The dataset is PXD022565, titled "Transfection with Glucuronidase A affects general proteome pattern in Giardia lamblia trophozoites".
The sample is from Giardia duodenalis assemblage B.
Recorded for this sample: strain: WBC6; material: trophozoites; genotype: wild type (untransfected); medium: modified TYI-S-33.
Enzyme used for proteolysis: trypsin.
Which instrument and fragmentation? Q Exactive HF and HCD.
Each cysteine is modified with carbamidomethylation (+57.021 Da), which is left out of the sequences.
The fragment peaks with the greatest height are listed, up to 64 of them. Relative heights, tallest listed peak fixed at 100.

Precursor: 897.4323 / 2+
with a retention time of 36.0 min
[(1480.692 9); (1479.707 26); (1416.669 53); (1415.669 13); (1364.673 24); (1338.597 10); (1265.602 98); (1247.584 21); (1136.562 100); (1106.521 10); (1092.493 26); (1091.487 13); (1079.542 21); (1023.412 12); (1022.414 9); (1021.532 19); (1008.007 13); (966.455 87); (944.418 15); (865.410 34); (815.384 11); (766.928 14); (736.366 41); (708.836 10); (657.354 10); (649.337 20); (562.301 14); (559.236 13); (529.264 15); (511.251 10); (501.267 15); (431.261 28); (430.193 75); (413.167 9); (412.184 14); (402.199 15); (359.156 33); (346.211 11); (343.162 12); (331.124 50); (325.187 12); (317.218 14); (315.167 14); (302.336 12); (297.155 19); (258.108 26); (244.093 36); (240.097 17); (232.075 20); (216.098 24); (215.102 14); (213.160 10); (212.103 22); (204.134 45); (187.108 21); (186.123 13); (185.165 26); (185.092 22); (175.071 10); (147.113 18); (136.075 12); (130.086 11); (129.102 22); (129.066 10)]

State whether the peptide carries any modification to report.
None.

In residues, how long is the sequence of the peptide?
Its length is 17 residues.

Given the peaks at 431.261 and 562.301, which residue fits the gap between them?
The distance between the peaks is 131.040, which fits the residue mass of methionine (M), 131.040.

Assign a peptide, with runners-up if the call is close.
VSQDVEGLTESSMNLGK - high, 99%

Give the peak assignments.
ion	m/z
y(11)	1136.562
y(12)	1265.602
y(9)	966.455
b(4)	430.193
internal SQD	331.124
y(2)	204.134
y(7)	736.366
internal QD	244.093
y(8)	865.410
y(4)	431.261
y(14)	1479.707
y(13)	1364.673
internal SQ	216.098
y(1)-H2O	129.102
y(12)-H2O	1247.584
y(10)	1079.542
b(2)	187.108
y(6)	649.337
b(3)-H2O	297.155
y(1)	147.113
b(5)	529.264
a(5)	501.267
a(4)	402.199
y(3)	317.218
internal DV	215.102
b(3)	315.167
y(5)	562.301
b(4)-H2O	412.184
y(2)-H2O	186.123
internal QDV	343.162
y(1)-NH3	130.086
b(5)-H2O	511.251
internal SS	175.071
b(4)-NH3	413.167

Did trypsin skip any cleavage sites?
There are none.

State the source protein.
Aminoacyl-histidine dipeptidase (QR46_4897, A0A132NM51), residues 351 to 367.